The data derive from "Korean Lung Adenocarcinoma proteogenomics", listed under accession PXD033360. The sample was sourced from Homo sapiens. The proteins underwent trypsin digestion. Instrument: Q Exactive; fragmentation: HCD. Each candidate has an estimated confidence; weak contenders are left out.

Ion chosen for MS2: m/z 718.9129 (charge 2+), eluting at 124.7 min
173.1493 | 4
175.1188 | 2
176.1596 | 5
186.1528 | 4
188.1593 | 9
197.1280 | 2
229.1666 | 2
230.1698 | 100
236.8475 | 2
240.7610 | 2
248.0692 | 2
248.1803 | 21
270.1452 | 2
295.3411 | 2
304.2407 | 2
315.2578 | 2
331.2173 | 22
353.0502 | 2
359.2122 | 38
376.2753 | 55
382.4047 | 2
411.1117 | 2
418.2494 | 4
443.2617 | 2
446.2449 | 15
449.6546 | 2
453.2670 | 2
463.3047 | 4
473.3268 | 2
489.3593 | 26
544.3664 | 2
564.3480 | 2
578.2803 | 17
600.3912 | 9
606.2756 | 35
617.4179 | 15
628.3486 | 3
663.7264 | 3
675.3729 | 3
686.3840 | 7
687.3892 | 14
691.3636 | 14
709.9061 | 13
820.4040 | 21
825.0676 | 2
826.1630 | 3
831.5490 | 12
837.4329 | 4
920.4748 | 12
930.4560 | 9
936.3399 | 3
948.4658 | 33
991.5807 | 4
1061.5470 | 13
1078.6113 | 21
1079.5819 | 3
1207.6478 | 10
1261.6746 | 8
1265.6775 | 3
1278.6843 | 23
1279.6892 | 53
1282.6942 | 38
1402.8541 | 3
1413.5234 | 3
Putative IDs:
1) [+229.1629]-ESC[+57.0215]ITQLK[+229.1629] (confidence 99%)
Calculated monoisotopic mass: 1435.8110 Da
Precursor neutral mass: 1435.811 Da
Residues the ladder does not order: I4-T5
Assigned peaks:
m/z 230.1698: cleaved tag
m/z 248.0692: int SC[+57.0215]
m/z 331.2173: a1
m/z 359.2122: b1
m/z 376.2753: y1
m/z 418.2494: a2
m/z 446.2449: b2
m/z 489.3593: y2
m/z 578.2803: a3
m/z 600.3912: y3-17
m/z 606.2756: b3
m/z 617.4179: y3
m/z 709.9061: precursor-18^2+
m/z 820.4040: b5
m/z 831.5490: y5
m/z 920.4748: a6
m/z 930.4560: b6-18
m/z 948.4658: b6
m/z 991.5807: y6
m/z 1061.5470: b7
m/z 1078.6113: y7